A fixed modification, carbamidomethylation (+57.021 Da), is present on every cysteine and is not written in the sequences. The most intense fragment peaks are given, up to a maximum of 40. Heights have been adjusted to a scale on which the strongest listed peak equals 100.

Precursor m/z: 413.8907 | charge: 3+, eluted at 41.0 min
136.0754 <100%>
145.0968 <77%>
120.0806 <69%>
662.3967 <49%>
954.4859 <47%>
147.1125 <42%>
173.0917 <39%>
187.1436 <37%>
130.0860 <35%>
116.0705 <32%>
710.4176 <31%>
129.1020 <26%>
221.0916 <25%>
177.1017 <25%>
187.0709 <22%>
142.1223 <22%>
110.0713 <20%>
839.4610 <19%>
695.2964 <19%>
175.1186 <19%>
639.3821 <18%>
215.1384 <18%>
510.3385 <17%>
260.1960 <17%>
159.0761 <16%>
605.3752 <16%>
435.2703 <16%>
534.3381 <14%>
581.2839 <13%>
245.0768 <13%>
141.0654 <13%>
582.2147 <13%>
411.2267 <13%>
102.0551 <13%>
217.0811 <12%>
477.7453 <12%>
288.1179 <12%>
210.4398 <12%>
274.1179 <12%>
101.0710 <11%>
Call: ITADEAEHLLK (almost certain, 99%)
Modified residues: none | Calculated mass: 1238.6507 Da | Share of listed intensity explained: 36% | Cleavages seen: 9 of 10 | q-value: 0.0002 | Protein: Glycogen [starch] synthase (LOC116286757, A0A6P8H1C4) | Residues: 251-261 | Observed mass: 1238.650 Da | Order not shown by the fragments: I1-T2
Peaks accounted for: 102.06: immonium E; 110.07: immonium H; 129.10: y(1)-H2O; 130.09: y(1)-NH3; 147.11: y(1); 187.14: y(3) 2+; 215.14: b(2); 260.20: y(2); 288.12: int TAD; 411.23: y(7)-H2O 2+; 477.75: y(8) 2+; 510.34: y(4); 639.38: y(5); 710.42: y(6); 839.46: y(7); 954.49: y(8)

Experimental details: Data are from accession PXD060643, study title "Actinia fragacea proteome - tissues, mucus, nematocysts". The specimen is from Actinia fragacea. Sample details: material: nematocysts; extract: SDT buffer protein extract, trypsin digest. Peptides were generated by digestion with trypsin. Note that the instrument was Q Exactive HF.